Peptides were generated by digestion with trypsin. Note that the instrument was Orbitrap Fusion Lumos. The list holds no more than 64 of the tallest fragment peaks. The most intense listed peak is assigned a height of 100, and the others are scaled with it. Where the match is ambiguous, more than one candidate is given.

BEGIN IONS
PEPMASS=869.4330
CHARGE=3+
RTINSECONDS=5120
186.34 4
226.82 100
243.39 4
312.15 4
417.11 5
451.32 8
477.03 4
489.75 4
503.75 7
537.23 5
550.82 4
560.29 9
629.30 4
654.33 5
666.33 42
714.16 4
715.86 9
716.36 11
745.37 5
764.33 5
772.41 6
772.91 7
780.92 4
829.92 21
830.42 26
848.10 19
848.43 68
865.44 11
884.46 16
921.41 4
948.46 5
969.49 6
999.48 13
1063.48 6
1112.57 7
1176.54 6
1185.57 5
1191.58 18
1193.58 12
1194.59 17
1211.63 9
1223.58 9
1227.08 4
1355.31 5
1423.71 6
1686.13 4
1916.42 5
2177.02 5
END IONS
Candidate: (tmtpro)-WDRDELPDVIDALANEM(ox)QR [0.90]
Modifications: a TMTpro tag on the N-terminus and oxidation on M17
Molecular formula: C105[13C]7H177N29[15N]2O38S
Theoretical neutral mass: 2605.2767 Da
Precursor mass error: +0.2 ppm
Fragment assignments:
| m/z | ion |
|---|---|
| 764.33 | y6 |
| 948.46 | y8 |
| 1063.48 | y9 |
| 503.75 | b5 2+ |
| 560.29 | b6 2+ |
| 666.33 | b8 2+ |
| 715.86 | b9 2+ |
| 772.41 | b10 2+ |
| 829.92 | b11 2+ |
| 865.44 | b12 2+ |
| 629.30 | y5-CH4SO |
| 884.46 | y8-CH4SO |
| 999.48 | y9-CH4SO |
| 1112.57 | y10-CH4SO |
| 1211.63 | y11-CH4SO |
| 1423.71 | y13-CH4SO |
| 848.10 | precursor-CH4SO 3+ |
| 312.15 | int. PDV |
| 716.36 | b9 2+ isotope |
| 772.91 | b10 2+ isotope |
| 830.42 | b11 2+ isotope |